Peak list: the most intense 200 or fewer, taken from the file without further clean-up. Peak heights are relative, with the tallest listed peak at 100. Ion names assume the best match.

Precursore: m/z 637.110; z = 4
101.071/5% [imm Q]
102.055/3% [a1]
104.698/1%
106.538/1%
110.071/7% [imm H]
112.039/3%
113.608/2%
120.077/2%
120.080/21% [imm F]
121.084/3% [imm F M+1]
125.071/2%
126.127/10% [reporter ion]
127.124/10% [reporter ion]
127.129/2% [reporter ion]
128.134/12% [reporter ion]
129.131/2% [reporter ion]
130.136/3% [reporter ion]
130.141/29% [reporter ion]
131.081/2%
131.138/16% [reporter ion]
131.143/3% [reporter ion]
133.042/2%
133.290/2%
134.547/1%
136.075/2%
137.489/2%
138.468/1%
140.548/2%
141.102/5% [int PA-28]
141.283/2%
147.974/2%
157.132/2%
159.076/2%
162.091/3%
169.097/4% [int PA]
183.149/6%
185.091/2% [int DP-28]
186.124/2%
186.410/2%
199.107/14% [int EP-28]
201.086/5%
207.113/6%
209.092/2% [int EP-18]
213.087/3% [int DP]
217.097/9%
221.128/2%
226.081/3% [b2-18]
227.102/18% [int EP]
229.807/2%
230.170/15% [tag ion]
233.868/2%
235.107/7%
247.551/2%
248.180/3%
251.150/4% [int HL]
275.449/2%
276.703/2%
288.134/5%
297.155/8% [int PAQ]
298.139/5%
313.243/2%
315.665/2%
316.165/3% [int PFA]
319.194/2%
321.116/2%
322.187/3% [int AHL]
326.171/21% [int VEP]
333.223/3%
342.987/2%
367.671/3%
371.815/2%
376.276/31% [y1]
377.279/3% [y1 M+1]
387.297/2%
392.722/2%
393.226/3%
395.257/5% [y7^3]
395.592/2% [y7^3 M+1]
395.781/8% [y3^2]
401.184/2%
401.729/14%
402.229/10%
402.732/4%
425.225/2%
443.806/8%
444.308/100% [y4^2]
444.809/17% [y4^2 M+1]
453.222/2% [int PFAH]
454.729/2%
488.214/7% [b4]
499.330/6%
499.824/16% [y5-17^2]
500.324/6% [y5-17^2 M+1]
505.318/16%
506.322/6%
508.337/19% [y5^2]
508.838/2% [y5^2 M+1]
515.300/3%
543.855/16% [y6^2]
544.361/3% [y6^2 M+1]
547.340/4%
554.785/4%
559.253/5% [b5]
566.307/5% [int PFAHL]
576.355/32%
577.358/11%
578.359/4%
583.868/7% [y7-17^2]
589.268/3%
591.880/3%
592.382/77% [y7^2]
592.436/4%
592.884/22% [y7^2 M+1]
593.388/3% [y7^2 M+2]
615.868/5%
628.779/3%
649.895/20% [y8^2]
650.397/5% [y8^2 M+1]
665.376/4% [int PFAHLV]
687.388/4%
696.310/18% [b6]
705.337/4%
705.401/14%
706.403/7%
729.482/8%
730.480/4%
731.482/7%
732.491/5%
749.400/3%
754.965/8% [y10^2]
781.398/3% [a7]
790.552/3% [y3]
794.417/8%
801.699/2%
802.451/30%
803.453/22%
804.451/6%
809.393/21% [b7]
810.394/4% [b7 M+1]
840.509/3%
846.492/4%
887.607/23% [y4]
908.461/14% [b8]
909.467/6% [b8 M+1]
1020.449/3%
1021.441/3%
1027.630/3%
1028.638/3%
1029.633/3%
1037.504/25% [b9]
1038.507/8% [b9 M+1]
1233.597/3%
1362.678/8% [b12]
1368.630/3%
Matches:
1. (ac)-SNPFAHLVEPLDPAQPGK(tmt)K(tmt), probability 0.99
PTMs: acetylation on the N-terminus, a TMT 6/10/11-plex tag on K18 and a TMT 6/10/11-plex tag on K19
Elemental formula: C111[13C]8H187N27[15N]2O32
Monoisotopic mass: 2544.4106 Da
Matched intensity: 64%
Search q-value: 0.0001
Source protein: Iron-responsive element-binding protein 1 (ACO1, A0ABI7X6T6)
Residues: 2-20
Taxon: Felis catus
Neutral mass: 2544.411 Da

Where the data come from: Sample organism: Felis catus. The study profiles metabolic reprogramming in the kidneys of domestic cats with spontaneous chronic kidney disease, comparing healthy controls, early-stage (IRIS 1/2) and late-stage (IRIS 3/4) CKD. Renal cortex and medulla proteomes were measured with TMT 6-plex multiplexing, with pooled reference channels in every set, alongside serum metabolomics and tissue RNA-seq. Proteins were proteolysed with trypsin. Recorded on Orbitrap Fusion Lumos.